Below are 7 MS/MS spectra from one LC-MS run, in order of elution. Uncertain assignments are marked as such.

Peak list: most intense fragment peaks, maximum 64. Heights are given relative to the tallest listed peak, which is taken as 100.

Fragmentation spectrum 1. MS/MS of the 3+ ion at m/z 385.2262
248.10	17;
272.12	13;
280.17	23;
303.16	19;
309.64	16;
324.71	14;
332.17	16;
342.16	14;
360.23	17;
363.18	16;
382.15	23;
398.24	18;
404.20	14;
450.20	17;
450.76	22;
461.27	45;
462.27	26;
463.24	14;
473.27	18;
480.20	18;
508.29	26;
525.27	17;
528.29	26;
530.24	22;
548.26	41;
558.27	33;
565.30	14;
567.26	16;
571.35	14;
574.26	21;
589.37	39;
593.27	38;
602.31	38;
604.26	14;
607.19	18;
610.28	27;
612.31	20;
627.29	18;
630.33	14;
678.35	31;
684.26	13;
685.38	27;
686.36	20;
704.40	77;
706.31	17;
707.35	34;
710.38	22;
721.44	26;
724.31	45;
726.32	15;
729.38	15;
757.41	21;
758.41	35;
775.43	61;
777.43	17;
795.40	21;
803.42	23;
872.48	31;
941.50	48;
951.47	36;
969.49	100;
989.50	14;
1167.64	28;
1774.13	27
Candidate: VLS(-18.01)PADKTNVK
Posterior probability: 85%
Monoisotopic mass: 1152.6503 Da
Peak identities:
248.10	17 none;
272.12	13 none;
280.17	23 none;
303.16	19 none;
309.64	16 none;
324.71	14 none;
332.17	16 none;
342.16	14 none;
360.23	17 y(3);
363.18	16 none;
382.15	23 none;
398.24	18 none;
404.20	14 none;
450.20	17 none;
450.76	22 none;
461.27	45 y(4);
462.27	26 none;
463.24	14 none;
473.27	18 none;
480.20	18 none;
508.29	26 none;
525.27	17 none;
528.29	26 none;
530.24	22 none;
548.26	41 none;
558.27	33 none;
565.30	14 b(6);
567.26	16 none;
571.35	14 y(5)-H2O;
574.26	21 none;
589.37	39 y(5);
593.27	38 none;
602.31	38 none;
604.26	14 none;
607.19	18 none;
610.28	27 none;
612.31	20 none;
627.29	18 none;
630.33	14 none;
678.35	31 none;
684.26	13 none;
685.38	27 none;
686.36	20 none;
704.40	77 y(6);
706.31	17 none;
707.35	34 none;
710.38	22 none;
721.44	26 none;
724.31	45 none;
726.32	15 none;
729.38	15 none;
757.41	21 y(7)-H2O;
758.41	35 y(7)-NH3;
775.43	61 y(7);
777.43	17 none;
795.40	21 none;
803.42	23 none;
872.48	31 y(8);
941.50	48 y(9);
951.47	36 none;
969.49	100 none;
989.50	14 none;
1167.64	28 none;
1774.13	27 none

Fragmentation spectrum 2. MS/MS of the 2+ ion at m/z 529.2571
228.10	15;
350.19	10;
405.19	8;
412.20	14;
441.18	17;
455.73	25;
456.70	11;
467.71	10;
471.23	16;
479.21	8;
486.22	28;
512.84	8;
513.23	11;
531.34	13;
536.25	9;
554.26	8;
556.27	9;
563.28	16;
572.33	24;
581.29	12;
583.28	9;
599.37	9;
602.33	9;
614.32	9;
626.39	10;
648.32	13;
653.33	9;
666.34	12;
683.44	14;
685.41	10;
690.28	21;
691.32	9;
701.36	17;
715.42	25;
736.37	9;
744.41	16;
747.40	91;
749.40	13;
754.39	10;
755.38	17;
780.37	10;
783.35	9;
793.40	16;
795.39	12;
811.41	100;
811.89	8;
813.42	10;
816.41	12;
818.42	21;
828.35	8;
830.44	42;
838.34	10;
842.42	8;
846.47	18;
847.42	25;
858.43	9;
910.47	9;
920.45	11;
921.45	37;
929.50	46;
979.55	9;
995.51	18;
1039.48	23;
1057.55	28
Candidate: M(+15.99)VGTVIMM(+31.99)K
Posterior probability: 45%
Competing matches: M(+15.99)VGTVIM(+31.99)MK (45%)
Localization is not certain.
Peak identities (top candidate):
228.10	15 none;
350.19	10 none;
405.19	8 b(4);
412.20	14 none;
441.18	17 y(3);
455.73	25 y(8)++;
456.70	11 none;
467.71	10 none;
471.23	16 none;
479.21	8 none;
486.22	28 none;
512.84	8 none;
513.23	11 none;
531.34	13 none;
536.25	9 none;
554.26	8 y(4);
556.27	9 none;
563.28	16 none;
572.33	24 none;
581.29	12 none;
583.28	9 none;
599.37	9 none;
602.33	9 none;
614.32	9 none;
626.39	10 none;
648.32	13 none;
653.33	9 y(5);
666.34	12 none;
683.44	14 none;
685.41	10 none;
690.28	21 none;
691.32	9 none;
701.36	17 none;
715.42	25 none;
736.37	9 y(6)-H2O;
744.41	16 none;
747.40	91 none;
749.40	13 none;
754.39	10 y(6);
755.38	17 none;
780.37	10 none;
783.35	9 none;
793.40	16 y(7)-H2O;
795.39	12 none;
811.41	100 y(7);
811.89	8 none;
813.42	10 none;
816.41	12 none;
818.42	21 none;
828.35	8 none;
830.44	42 none;
838.34	10 none;
842.42	8 none;
846.47	18 none;
847.42	25 none;
858.43	9 none;
910.47	9 y(8);
920.45	11 none;
921.45	37 none;
929.50	46 none;
979.55	9 none;
995.51	18 none;
1039.48	23 none;
1057.55	28 none

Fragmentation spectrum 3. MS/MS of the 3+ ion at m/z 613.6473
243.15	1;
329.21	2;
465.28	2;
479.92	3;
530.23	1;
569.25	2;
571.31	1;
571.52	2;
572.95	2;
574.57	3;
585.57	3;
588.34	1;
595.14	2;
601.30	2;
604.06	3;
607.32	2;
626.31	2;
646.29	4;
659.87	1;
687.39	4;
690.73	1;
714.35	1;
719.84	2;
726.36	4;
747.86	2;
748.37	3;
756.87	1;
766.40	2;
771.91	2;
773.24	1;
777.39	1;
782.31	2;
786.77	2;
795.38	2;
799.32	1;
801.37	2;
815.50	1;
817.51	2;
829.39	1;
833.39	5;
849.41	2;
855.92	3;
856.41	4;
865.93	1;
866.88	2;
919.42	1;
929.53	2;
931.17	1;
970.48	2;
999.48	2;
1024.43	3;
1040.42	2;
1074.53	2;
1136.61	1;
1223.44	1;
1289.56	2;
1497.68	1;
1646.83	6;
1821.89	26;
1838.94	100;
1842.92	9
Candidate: KDVDSAYMNKVELQAK
Posterior probability: 50%
Competing matches: KDVDAAYM(+15.99)NKVELQAK (20%)
More than one sequence is compatible with the scan.
Peak identities (top candidate):
243.15	1 none;
329.21	2 none;
465.28	2 y(8)++;
479.92	3 none;
530.23	1 none;
569.25	2 none;
571.31	1 y(5)-NH3;
571.52	2 none;
572.95	2 none;
574.57	3 none;
585.57	3 none;
588.34	1 y(5);
595.14	2 none;
601.30	2 none;
604.06	3 none;
607.32	2 none;
626.31	2 b(11)++;
646.29	4 none;
659.87	1 none;
687.39	4 y(6);
690.73	1 none;
714.35	1 none;
719.84	2 none;
726.36	4 none;
747.86	2 none;
748.37	3 none;
756.87	1 none;
766.40	2 none;
771.91	2 none;
773.24	1 none;
777.39	1 none;
782.31	2 none;
786.77	2 none;
795.38	2 none;
799.32	1 none;
801.37	2 none;
815.50	1 y(7);
817.51	2 none;
829.39	1 none;
833.39	5 none;
849.41	2 none;
855.92	3 y(15)++;
856.41	4 y(15)++ isotope;
865.93	1 none;
866.88	2 none;
919.42	1 none;
929.53	2 y(8);
931.17	1 none;
970.48	2 none;
999.48	2 none;
1024.43	3 b(9);
1040.42	2 none;
1074.53	2 none;
1136.61	1 none;
1223.44	1 none;
1289.56	2 none;
1497.68	1 none;
1646.83	6 none;
1821.89	26 none;
1838.94	100 none;
1842.92	9 none

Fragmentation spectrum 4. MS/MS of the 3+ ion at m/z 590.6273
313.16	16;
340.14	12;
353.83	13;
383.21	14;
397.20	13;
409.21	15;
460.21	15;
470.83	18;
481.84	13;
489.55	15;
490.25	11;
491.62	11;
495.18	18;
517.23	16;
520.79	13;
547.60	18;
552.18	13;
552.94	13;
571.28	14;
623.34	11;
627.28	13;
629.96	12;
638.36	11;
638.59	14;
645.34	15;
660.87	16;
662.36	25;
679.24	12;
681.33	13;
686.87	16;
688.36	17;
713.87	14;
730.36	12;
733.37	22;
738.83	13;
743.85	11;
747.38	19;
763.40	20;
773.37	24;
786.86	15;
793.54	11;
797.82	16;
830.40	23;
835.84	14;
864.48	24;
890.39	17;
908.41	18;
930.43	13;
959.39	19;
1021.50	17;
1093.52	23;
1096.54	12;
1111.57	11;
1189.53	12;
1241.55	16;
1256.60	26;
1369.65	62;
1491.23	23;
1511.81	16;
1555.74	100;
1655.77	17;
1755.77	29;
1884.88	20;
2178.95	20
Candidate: ITWLYDNTTGKQW(+15.99)K
Posterior probability: 35%
Peak identities:
313.16	16 none;
340.14	12 none;
353.83	13 none;
383.21	14 b(3)-H2O;
397.20	13 none;
409.21	15 none;
460.21	15 y(3)-NH3;
470.83	18 none;
481.84	13 none;
489.55	15 none;
490.25	11 none;
491.62	11 none;
495.18	18 none;
517.23	16 none;
520.79	13 none;
547.60	18 none;
552.18	13 none;
552.94	13 y(13)+++;
571.28	14 none;
623.34	11 none;
627.28	13 none;
629.96	12 none;
638.36	11 none;
638.59	14 none;
645.34	15 y(5)-NH3;
660.87	16 none;
662.36	25 y(5);
679.24	12 none;
681.33	13 none;
686.87	16 none;
688.36	17 none;
713.87	14 none;
730.36	12 none;
733.37	22 none;
738.83	13 none;
743.85	11 none;
747.38	19 none;
763.40	20 y(6);
773.37	24 none;
786.86	15 none;
793.54	11 none;
797.82	16 none;
830.40	23 none;
835.84	14 none;
864.48	24 none;
890.39	17 none;
908.41	18 none;
930.43	13 none;
959.39	19 none;
1021.50	17 none;
1093.52	23 y(9);
1096.54	12 none;
1111.57	11 none;
1189.53	12 none;
1241.55	16 none;
1256.60	26 y(10);
1369.65	62 y(11);
1491.23	23 none;
1511.81	16 none;
1555.74	100 y(12);
1655.77	17 none;
1755.77	29 none;
1884.88	20 none;
2178.95	20 none

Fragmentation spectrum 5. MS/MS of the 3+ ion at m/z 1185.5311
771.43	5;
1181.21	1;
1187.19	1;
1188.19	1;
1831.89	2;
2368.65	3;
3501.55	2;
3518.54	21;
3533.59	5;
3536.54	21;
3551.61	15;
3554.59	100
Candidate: NHEEEMKEFSNQVVGQVNVEM(+15.99)DATPGIDLTR with a sodium ion in place of a proton (+21.982 Da); the site is not settled
Posterior probability: 35%
Peak identities:
771.43	5 y(7);
1181.21	1 none;
1187.19	1 none;
1188.19	1 none;
1831.89	2 y(17);
2368.65	3 none;
3501.55	2 none;
3518.54	21 none;
3533.59	5 none;
3536.54	21 none;
3551.61	15 none;
3554.59	100 none

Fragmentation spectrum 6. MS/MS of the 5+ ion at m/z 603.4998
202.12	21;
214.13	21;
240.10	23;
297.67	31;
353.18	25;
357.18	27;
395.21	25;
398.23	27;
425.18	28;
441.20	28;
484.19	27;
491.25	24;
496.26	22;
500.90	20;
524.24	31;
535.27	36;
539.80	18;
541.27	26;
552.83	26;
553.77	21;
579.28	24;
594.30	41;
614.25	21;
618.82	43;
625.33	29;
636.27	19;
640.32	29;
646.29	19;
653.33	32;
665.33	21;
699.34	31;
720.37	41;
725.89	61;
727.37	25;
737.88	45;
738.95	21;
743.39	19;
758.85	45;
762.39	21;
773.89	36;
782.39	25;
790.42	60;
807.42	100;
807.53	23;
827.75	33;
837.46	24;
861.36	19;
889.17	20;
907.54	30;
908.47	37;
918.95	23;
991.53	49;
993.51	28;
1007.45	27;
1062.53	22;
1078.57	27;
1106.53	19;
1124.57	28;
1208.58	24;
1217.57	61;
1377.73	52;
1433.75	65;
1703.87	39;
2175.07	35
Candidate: VADALTNAVAHVDDM(+15.99)PN(+0.98)ALSALSDLHAHK
Posterior probability: 75%
Competing matches: VADALTNAVAH(+15.99)VDDMPN(+0.98)ALSALSDLHAHK (5%)
Localization is not certain.
Peak identities (top candidate):
202.12	21 none;
214.13	21 none;
240.10	23 none;
297.67	31 none;
353.18	25 none;
357.18	27 b(4);
395.21	25 none;
398.23	27 none;
425.18	28 none;
441.20	28 none;
484.19	27 none;
491.25	24 none;
496.26	22 y(9)++;
500.90	20 none;
524.24	31 none;
535.27	36 none;
539.80	18 none;
541.27	26 y(15)+++;
552.83	26 none;
553.77	21 none;
579.28	24 none;
594.30	41 none;
614.25	21 none;
618.82	43 none;
625.33	29 none;
636.27	19 none;
640.32	29 none;
646.29	19 none;
653.33	32 none;
665.33	21 none;
699.34	31 none;
720.37	41 y(6);
725.89	61 none;
727.37	25 none;
737.88	45 y(14)++;
738.95	21 none;
743.39	19 none;
758.85	45 none;
762.39	21 none;
773.89	36 none;
782.39	25 none;
790.42	60 none;
807.42	100 y(7);
807.53	23 none;
827.75	33 none;
837.46	24 b(9)-H2O;
861.36	19 none;
889.17	20 none;
907.54	30 none;
908.47	37 b(10)-H2O;
918.95	23 none;
991.53	49 y(9);
993.51	28 none;
1007.45	27 none;
1062.53	22 none;
1078.57	27 y(10);
1106.53	19 none;
1124.57	28 none;
1208.58	24 none;
1217.57	61 none;
1377.73	52 y(13);
1433.75	65 none;
1703.87	39 none;
2175.07	35 none

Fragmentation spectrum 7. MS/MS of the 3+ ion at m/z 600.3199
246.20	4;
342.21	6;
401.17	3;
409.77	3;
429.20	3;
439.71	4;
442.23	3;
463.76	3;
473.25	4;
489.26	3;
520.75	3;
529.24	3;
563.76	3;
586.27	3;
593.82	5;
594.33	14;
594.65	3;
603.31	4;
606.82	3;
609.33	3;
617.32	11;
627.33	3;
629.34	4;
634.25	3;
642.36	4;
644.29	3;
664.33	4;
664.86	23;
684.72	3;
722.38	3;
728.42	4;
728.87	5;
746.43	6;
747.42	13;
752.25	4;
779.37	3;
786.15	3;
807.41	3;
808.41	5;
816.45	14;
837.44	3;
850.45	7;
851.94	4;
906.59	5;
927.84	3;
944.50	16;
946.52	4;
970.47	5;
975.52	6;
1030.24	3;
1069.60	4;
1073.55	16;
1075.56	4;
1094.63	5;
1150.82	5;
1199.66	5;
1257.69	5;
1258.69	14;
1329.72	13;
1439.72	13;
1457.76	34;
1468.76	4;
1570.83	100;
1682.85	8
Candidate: VELEAALQ(+0.98)QAKEELAR
Posterior probability: 75%
Competing matches: VELEAALQQ(+0.98)AKEELAR (20%)
Localization is not certain.
Peak identities (top candidate):
246.20	4 none;
342.21	6 b(3);
401.17	3 none;
409.77	3 none;
429.20	3 none;
439.71	4 none;
442.23	3 internal-ALQ(+0.98)Q;
463.76	3 y(8)-H2O++;
473.25	4 none;
489.26	3 none;
520.75	3 none;
529.24	3 none;
563.76	3 none;
586.27	3 none;
593.82	5 y(10)++;
594.33	14 precursor-H2O+++;
594.65	3 precursor-NH3+++;
603.31	4 none;
606.82	3 none;
609.33	3 none;
617.32	11 y(5);
627.33	3 none;
629.34	4 y(11)++;
634.25	3 none;
642.36	4 none;
644.29	3 none;
664.33	4 none;
664.86	23 y(12)++;
684.72	3 none;
722.38	3 none;
728.42	4 none;
728.87	5 none;
746.43	6 none;
747.42	13 none;
752.25	4 none;
779.37	3 none;
786.15	3 none;
807.41	3 none;
808.41	5 none;
816.45	14 y(7);
837.44	3 b(8)-H2O;
850.45	7 y(15)++;
851.94	4 none;
906.59	5 none;
927.84	3 none;
944.50	16 y(8);
946.52	4 none;
970.47	5 none;
975.52	6 none;
1030.24	3 none;
1069.60	4 none;
1073.55	16 y(9);
1075.56	4 none;
1094.63	5 none;
1150.82	5 none;
1199.66	5 none;
1257.69	5 y(11);
1258.69	14 none;
1329.72	13 none;
1439.72	13 y(13)-H2O;
1457.76	34 y(13);
1468.76	4 none;
1570.83	100 y(14);
1682.85	8 y(15)-NH3

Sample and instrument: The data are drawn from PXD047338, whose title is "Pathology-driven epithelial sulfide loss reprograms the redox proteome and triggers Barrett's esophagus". Species of origin: Homo sapiens. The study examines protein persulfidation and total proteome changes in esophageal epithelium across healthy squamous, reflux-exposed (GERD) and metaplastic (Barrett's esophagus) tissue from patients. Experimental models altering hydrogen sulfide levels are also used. The sample: material: esophageal biopsy. Digestion enzyme: trypsin. These spectra were measured on timsTOF Pro 2.